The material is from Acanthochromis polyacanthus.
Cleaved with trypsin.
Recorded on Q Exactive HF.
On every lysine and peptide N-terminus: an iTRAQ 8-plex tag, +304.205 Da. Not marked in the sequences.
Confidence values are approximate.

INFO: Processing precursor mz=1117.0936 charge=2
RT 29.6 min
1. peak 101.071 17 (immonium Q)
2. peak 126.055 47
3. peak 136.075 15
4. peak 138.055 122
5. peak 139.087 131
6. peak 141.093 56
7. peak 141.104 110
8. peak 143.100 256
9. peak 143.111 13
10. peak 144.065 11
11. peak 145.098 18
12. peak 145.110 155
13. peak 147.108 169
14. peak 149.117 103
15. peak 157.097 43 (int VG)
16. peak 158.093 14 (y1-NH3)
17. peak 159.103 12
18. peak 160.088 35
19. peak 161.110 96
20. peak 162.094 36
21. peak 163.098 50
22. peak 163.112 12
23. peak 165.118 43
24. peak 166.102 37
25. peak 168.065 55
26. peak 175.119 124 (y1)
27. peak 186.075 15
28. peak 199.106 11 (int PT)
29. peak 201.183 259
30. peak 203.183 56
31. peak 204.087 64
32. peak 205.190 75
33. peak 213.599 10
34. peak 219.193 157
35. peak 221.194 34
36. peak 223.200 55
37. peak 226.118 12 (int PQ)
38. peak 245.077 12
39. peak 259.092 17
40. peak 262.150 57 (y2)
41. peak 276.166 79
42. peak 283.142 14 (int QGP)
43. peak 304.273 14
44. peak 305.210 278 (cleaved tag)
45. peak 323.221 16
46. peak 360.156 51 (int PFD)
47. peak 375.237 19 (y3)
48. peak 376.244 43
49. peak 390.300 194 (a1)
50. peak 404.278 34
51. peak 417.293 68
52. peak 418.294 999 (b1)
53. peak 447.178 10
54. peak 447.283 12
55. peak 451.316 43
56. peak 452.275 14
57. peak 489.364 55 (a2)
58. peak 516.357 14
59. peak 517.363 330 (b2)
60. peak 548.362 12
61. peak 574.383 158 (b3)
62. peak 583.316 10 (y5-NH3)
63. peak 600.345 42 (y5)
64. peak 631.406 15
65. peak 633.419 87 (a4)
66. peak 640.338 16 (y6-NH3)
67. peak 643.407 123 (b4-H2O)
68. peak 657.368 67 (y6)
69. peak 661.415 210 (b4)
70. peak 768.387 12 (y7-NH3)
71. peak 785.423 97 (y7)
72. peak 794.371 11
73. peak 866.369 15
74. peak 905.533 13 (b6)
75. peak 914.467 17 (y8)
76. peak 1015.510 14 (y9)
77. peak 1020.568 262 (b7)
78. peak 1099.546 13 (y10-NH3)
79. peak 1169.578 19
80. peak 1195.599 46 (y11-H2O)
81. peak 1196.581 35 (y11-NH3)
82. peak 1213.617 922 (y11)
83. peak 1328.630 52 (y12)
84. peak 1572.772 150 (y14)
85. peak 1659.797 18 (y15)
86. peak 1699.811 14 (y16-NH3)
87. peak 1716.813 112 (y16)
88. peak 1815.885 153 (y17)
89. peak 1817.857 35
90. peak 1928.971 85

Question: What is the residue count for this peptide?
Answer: A total of 18 residues.

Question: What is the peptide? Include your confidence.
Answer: IVGSPFDPTTEQGPQISR, 0.99